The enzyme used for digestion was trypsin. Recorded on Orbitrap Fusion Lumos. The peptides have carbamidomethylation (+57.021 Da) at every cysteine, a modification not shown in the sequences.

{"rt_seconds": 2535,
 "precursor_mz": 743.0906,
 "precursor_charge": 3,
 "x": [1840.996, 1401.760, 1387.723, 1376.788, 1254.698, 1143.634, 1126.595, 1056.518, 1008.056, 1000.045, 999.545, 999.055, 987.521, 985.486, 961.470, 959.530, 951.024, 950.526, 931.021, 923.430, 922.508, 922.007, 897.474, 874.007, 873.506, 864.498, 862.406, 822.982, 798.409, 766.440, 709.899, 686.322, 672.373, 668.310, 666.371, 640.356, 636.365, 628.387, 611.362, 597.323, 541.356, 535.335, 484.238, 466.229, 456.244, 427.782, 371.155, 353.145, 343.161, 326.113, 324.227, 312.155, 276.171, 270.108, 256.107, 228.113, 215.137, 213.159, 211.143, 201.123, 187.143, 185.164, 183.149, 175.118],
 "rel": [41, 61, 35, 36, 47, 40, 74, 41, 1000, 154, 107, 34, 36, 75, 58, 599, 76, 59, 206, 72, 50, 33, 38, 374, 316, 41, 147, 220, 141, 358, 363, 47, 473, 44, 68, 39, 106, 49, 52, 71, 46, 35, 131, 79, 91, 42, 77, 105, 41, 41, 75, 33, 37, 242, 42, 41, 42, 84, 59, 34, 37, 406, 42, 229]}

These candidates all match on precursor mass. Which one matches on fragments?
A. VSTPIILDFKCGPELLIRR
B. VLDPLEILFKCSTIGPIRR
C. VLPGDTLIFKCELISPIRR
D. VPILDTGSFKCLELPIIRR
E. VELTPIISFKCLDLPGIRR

VLPGDTLIFKCELISPIRR, labeled C.

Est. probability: 0.99
What each peak is:
* 1008.056 = y17^2
* 959.530 = y16^2
* 672.373 = y17^3
* 185.164 = a2
* 874.007 = y14^2 13C
* 709.899 = y11^2
* 766.440 = y12^2
* 873.506 = y14^2
* 270.108 = internal PGD
* 175.118 = y1
* 822.982 = y13^2
* 931.021 = y15^2
* 1000.045 = y17-NH3^2 13C
* 484.238 = internal PGDTL
* 999.545 = y17-NH3^2
* 636.365 = y10^2
* 213.159 = b2
* 371.155 = internal PGDT
* 951.024 = y16-NH3^2
* 1126.595 = y9-NH3
* 597.323 = internal PGDTLI
* 1401.760 = y11-NH3
* 211.143 = internal LP
* 950.526 = y16-H2O^2
* 611.362 = y5-NH3
* 922.508 = y15-NH3^2
* 628.387 = y5
* 1254.698 = y10-NH3
* 541.356 = y4
* 183.149 = internal LP-CO
* 215.137 = internal TL
* 427.782 = y7^2
* 864.498 = y14-H2O^2
* 1143.634 = y9
* 187.143 = internal TL-CO
* 276.171 = internal FK
* 201.123 = internal IS
* 999.055 = y17-H2O^2
* 922.007 = y15-H2O^2